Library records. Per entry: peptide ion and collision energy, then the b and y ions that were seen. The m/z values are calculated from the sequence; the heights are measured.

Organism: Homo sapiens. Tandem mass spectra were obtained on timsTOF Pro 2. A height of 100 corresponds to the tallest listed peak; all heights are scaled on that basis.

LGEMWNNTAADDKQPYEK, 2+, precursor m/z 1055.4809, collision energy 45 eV
MZ: 536.271 ab: 65 assignment: y4+
MZ: 617.275 ab: 59 assignment: b5+
MZ: 792.425 ab: 49 assignment: y6+
MZ: 907.452 ab: 100 assignment: y7+
MZ: 1088.483 ab: 89 assignment: b10+
MZ: 1164.553 ab: 52 assignment: y10+
MZ: 1318.537 ab: 46 assignment: b12+

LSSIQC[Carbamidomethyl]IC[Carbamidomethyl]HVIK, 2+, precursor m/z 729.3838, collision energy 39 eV
MZ: 260.197 ab: 71 assignment: y2+
MZ: 401.239 ab: 40 assignment: b4+
MZ: 496.324 ab: 79 assignment: y4+
MZ: 529.298 ab: 59 assignment: b5+
MZ: 656.355 ab: 49 assignment: y5+
MZ: 769.439 ab: 61 assignment: y6+
MZ: 929.470 ab: 100 assignment: y7+
MZ: 1057.528 ab: 42 assignment: y8+
MZ: 1099.502 ab: 16 assignment: b9+
MZ: 1170.612 ab: 31 assignment: y9+
MZ: 1198.571 ab: 28 assignment: b10+
MZ: 1311.655 ab: 7 assignment: b11+
MZ: 1344.676 ab: 20 assignment: y11+

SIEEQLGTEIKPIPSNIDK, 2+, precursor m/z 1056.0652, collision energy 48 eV
MZ: 375.224 ab: 92 assignment: y3+
MZ: 459.209 ab: 44 assignment: b4+
MZ: 489.267 ab: 51 assignment: y4+
MZ: 576.299 ab: 100 assignment: y5+
MZ: 587.267 ab: 74 assignment: b5+
MZ: 673.352 ab: 87 assignment: y6+
MZ: 700.351 ab: 48 assignment: b6+
MZ: 786.436 ab: 100 assignment: y7+
MZ: 858.420 ab: 78 assignment: b8+
MZ: 883.488 ab: 38 assignment: y8+
MZ: 987.463 ab: 55 assignment: b9+
MZ: 1011.583 ab: 85 assignment: y9+
MZ: 1100.547 ab: 33 assignment: b10+
MZ: 1124.667 ab: 41 assignment: y10+
MZ: 1411.779 ab: 42 assignment: y13+

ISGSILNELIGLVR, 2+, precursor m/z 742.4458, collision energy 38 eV
MZ: 274.187 ab: 54 assignment: y2+
MZ: 345.177 ab: 20 assignment: b4+
MZ: 387.271 ab: 40 assignment: y3+
MZ: 444.293 ab: 45 assignment: y4+
MZ: 458.261 ab: 50 assignment: b5+
MZ: 557.377 ab: 95 assignment: y5+
MZ: 571.345 ab: 38 assignment: b6+
MZ: 670.461 ab: 100 assignment: y6+
MZ: 685.388 ab: 20 assignment: b7+
MZ: 799.504 ab: 49 assignment: y7+
MZ: 814.430 ab: 42 assignment: b8+
MZ: 913.547 ab: 95 assignment: y8+
MZ: 927.515 ab: 27 assignment: b9+
MZ: 1026.631 ab: 81 assignment: y9+
MZ: 1040.599 ab: 5 assignment: b10+
MZ: 1097.620 ab: 45 assignment: b11+
MZ: 1139.715 ab: 34 assignment: y10+
MZ: 1210.704 ab: 36 assignment: b12+
MZ: 1283.768 ab: 41 assignment: y12+
MZ: 1370.800 ab: 45 assignment: y13+

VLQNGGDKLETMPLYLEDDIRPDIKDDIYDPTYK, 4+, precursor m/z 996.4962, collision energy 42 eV
MZ: 508.277 ab: 64 assignment: y4+
MZ: 527.780 ab: 89 assignment: b10++
MZ: 578.304 ab: 100 assignment: b11++
MZ: 643.824 ab: 67 assignment: b12++
MZ: 748.893 ab: 21 assignment: b14++
MZ: 791.885 ab: 55 assignment: y13++
MZ: 886.966 ab: 79 assignment: b16++
MZ: 1014.478 ab: 66 assignment: y8+
MZ: 1041.505 ab: 91 assignment: y17++
MZ: 1155.600 ab: 36 assignment: b11+
MZ: 1162.568 ab: 50 assignment: y19++
MZ: 1307.147 ab: 52 assignment: b23++
MZ: 1349.168 ab: 79 assignment: y22++
MZ: 1363.689 ab: 56 assignment: b24++

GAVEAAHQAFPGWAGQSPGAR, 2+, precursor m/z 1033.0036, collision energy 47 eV
MZ: 428.214 ab: 52 assignment: b5+
MZ: 487.262 ab: 100 assignment: y5+
MZ: 636.310 ab: 95 assignment: b7+
MZ: 672.342 ab: 62 assignment: y7+
MZ: 743.379 ab: 65 assignment: y8+
MZ: 764.369 ab: 55 assignment: b8+
MZ: 835.406 ab: 60 assignment: b9+
MZ: 982.474 ab: 64 assignment: b10+
MZ: 986.480 ab: 90 assignment: y10+
MZ: 1083.533 ab: 51 assignment: y11+
MZ: 1230.601 ab: 28 assignment: y12+
MZ: 1301.639 ab: 25 assignment: y13+
MZ: 1322.628 ab: 37 assignment: b13+

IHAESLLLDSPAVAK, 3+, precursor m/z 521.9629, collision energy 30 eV
MZ: 572.340 ab: 88 assignment: y6+
MZ: 651.346 ab: 70 assignment: b6+
MZ: 764.430 ab: 96 assignment: b7+
MZ: 800.451 ab: 100 assignment: y8+
MZ: 877.514 ab: 69 assignment: b8+
MZ: 913.535 ab: 55 assignment: y9+
MZ: 1113.651 ab: 11 assignment: y11+

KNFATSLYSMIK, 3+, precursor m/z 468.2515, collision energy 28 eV
MZ: 243.145 ab: 31 assignment: b2+
MZ: 260.197 ab: 28 assignment: y2+
MZ: 321.170 ab: 40 assignment: y5++
MZ: 390.214 ab: 24 assignment: b3+
MZ: 391.237 ab: 42 assignment: y3+
MZ: 461.251 ab: 24 assignment: b4+
MZ: 463.243 ab: 49 assignment: b8++
MZ: 478.269 ab: 50 assignment: y4+
MZ: 562.298 ab: 32 assignment: b5+
MZ: 641.333 ab: 73 assignment: y5+
MZ: 649.330 ab: 100 assignment: b6+
MZ: 754.417 ab: 53 assignment: y6+
MZ: 762.414 ab: 34 assignment: b7+
MZ: 841.449 ab: 21 assignment: y7+
MZ: 925.478 ab: 24 assignment: b8+
MZ: 942.496 ab: 17 assignment: y8+
MZ: 1013.534 ab: 53 assignment: y9+

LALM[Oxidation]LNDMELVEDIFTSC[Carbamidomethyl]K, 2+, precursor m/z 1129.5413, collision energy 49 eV
MZ: 298.213 ab: 76 assignment: b3+
MZ: 394.175 ab: 74 assignment: y3+
MZ: 445.248 ab: 73 assignment: b4+
MZ: 495.223 ab: 60 assignment: y4+
MZ: 558.332 ab: 46 assignment: b5+
MZ: 642.292 ab: 46 assignment: y5+
MZ: 672.375 ab: 68 assignment: b6+
MZ: 755.376 ab: 33 assignment: y6+
MZ: 787.402 ab: 14 assignment: b7+
MZ: 870.403 ab: 25 assignment: y7+
MZ: 918.442 ab: 53 assignment: b8+
MZ: 999.445 ab: 100 assignment: y8+
MZ: 1047.485 ab: 51 assignment: b9+
MZ: 1098.514 ab: 27 assignment: y9+
MZ: 1160.569 ab: 43 assignment: b10+
MZ: 1259.637 ab: 13 assignment: b11+
MZ: 1471.681 ab: 22 assignment: y12+
MZ: 1503.707 ab: 24 assignment: b13+
MZ: 1586.708 ab: 6 assignment: y13+